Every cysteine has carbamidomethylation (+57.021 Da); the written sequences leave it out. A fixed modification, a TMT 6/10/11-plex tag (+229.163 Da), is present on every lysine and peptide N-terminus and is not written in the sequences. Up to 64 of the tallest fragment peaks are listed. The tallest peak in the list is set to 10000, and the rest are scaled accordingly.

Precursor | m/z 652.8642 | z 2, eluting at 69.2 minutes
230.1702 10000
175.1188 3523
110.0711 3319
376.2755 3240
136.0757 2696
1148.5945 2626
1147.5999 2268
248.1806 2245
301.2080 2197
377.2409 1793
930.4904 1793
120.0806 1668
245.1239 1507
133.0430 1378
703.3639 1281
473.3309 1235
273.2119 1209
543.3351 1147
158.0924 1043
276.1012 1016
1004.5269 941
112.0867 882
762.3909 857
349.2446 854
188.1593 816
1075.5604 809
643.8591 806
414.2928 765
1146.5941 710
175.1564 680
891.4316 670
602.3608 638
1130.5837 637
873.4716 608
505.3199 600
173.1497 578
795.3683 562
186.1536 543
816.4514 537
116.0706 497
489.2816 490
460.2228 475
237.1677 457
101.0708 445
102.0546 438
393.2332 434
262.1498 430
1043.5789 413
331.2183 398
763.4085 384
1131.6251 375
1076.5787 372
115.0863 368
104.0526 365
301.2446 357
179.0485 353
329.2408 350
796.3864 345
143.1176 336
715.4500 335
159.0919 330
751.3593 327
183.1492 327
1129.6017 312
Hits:
  ALECLGGISR	very strong
Mods: only the fixed ones
Elemental formula: C52[13C]4H98N15[15N]O17S
Theoretical neutral mass: 1303.7121 Da
Bond coverage: 9 of 9
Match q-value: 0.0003
Order taken from the database: none
Marked peaks:
102.0546 Imm-E
112.0867 Imm-R-NH3
133.0430 Imm-C(cam)
158.0924 y(1)-NH3
175.1188 y(1)
230.1702 intact tag
245.1239 y(2)-NH3
262.1498 y(2)
273.2119 a(1)
301.2080 b(1)
414.2928 b(2)
489.2816 y(5)
543.3351 b(3)
602.3608 y(6)
643.8591 prec-H2O 2+
703.3639 b(4)
762.3909 y(7)
816.4514 b(5)
873.4716 b(6)
891.4316 y(8)
930.4904 b(7)
1004.5269 y(9)
1043.5789 b(8)

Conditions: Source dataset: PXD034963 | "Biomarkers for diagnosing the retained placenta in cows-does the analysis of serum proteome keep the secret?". The material is from Bos taurus. Experimental condition: material: serum; time: 12-24 h after calving; mixed groups: retained placenta and physiologic puerperium samples plus pooled internal standard. Proteolytic enzyme: trypsin. The spectra were recorded on Q Exactive.